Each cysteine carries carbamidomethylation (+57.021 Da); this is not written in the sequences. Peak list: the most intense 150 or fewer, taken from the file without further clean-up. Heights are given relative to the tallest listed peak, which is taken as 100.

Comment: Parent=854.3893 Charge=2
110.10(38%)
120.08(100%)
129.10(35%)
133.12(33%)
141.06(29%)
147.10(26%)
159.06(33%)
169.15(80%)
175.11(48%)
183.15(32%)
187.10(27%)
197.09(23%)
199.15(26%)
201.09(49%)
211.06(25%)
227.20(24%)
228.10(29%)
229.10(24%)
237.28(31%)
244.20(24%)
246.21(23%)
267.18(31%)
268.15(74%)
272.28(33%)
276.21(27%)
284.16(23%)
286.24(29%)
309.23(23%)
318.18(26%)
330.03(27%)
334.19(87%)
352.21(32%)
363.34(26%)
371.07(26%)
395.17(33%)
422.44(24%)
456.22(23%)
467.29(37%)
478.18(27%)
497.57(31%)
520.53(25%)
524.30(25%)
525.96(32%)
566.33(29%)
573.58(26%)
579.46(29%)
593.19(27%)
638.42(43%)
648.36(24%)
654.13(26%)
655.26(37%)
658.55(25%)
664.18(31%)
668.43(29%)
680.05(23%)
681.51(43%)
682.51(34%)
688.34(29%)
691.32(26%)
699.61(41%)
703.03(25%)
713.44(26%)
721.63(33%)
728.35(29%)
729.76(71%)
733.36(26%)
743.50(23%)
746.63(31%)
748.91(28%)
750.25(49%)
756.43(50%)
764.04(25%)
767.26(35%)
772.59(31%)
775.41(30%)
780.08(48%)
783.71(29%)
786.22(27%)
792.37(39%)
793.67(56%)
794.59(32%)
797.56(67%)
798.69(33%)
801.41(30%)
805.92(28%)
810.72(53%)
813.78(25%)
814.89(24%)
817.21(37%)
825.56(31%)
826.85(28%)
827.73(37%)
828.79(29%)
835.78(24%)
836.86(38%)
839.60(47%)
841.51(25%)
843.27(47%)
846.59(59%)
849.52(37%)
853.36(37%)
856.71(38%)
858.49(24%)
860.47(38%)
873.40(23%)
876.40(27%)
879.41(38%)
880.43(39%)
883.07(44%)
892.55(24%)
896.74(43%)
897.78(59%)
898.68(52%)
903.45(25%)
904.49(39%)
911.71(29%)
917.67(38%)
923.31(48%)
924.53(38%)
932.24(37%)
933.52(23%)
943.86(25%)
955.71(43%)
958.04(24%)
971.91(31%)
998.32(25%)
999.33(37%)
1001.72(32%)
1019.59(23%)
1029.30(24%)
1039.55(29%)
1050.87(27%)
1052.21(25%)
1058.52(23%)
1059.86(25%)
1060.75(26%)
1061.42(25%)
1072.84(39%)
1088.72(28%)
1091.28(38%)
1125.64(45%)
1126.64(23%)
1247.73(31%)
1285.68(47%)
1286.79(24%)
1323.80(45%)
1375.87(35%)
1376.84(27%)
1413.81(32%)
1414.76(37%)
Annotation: 175.11 is y1+ +R; 467.29 is y3+ +YE; 681.51 is y5+ +TL; 810.72 is y6+ +E; 1125.64 is y9+ +SDL; 1285.68 is y10+ +C; 1413.81 is y12+ +GA; 352.21 is b3+ +FFG; 286.24 is y2-H2O+; 267.18 is a2+; 1126.64 is y9+ isotope; 1286.79 is y10+ isotope
ID: FFGACSDLETLYER (almost certain)
Modified residues: only the fixed ones
Precursor mass error: +1.8 ppm
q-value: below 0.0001
Taxon: Toxoplasma gondii
Precursor neutral mass: 1706.764 Da
Order not shown by the fragments: S6-L8, T10-L11, Y12-E13

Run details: This sample is of Toxoplasma gondii origin. The digest was prepared with trypsin. Spectrometer: Orbitrap Eclipse. Expect fragment mass errors of up to 0.5 m/z.